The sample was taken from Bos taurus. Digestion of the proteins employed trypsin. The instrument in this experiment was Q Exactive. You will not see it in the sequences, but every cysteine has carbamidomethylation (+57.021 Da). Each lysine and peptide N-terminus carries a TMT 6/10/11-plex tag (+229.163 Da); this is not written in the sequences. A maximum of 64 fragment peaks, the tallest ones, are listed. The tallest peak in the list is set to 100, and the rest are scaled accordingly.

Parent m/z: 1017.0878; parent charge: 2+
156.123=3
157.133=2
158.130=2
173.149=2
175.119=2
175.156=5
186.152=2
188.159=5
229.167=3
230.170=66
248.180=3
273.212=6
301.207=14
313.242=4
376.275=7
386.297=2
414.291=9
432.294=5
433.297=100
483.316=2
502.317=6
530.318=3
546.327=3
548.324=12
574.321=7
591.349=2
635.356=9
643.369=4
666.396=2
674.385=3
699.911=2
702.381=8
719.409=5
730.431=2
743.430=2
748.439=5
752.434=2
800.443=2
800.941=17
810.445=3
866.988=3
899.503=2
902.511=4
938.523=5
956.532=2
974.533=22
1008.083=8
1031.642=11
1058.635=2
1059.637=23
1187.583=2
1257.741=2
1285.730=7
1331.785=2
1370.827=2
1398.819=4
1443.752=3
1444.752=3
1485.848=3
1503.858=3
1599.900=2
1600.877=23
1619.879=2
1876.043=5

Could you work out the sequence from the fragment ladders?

The precursor at m/z 1017.0878 with charge 2+ has a neutral mass of 2032.161 Da.

The y series goes from the C-terminus, and its starting value is water plus a proton (19.018):
y1 376.275: +357.257 = K(+229.16)
y2 433.297: +57.022 = G
y3 548.324: +115.027 = possibly D
y4 635.356: +87.032 = S
y5 748.439: +113.083 = L/I
y7 974.533: +226.094 = maybe E + P; order not shown
y8 1331.785: +357.252 = K(+229.16)
y10 1619.879: +288.094 = maybe C(+57.02) + Q; order not shown
From: last y ion; to: whole peptide (MH+); difference: 413.29 = maybe A + L/I, after taking off the terminal +229.16; order not shown

Reading the b ions from the N-terminus, with a proton (1.007) as the start:
b1 301.207: +300.200 = A with the terminal +229.16
b2 414.291: +113.084 = L/I
b3 574.321: +160.030 = C(+57.02)
b4 702.381: +128.060 = Q
b5 1059.637: +357.256 = K(+229.16)
b7 1285.730: +226.093 = maybe E + P; order not shown
b8 1398.819: +113.089 = L/I
b9 1485.848: +87.029 = S
b10 1600.877: +115.029 = possibly D
MH+ minus water minus the last b ion: 414.28 = maybe G + K(+229.16); order not shown

These steps get as far as ALCQK[226.093 Da]LS[115.029 Da]GK, leaving the gaps open. L stands for leucine or isoleucine, which have the same mass.

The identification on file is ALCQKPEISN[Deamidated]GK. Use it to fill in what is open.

PE weighs 226.095, for the gap of 226.093.
N[Deamidated] weighs 115.027, for the gap of 115.029.
The peptide's calculated mass is 2032.160 Da.

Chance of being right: 99%
Identified fragments:
230.170 cleaved tag
273.212 a1
301.207 b1
376.275 y1
386.297 a2
414.291 b2
433.297 y2
546.327 a3
548.324 y3
574.321 b3
635.356 y4
643.369 b7++
666.396 y8++
674.385 a4
699.911 b8++
702.381 b4
730.431 y9++
743.430 b9++
748.439 y5
800.941 b10++
810.445 y10++
866.988 y11++
956.532 y7-H2O
974.533 y7
1008.083 precursor-H2O++
1031.642 a5
1059.637 b5
1257.741 a7
1285.730 b7
1331.785 y8
1370.827 a8
1398.819 b8
1485.848 b9
1600.877 b10
1619.879 y10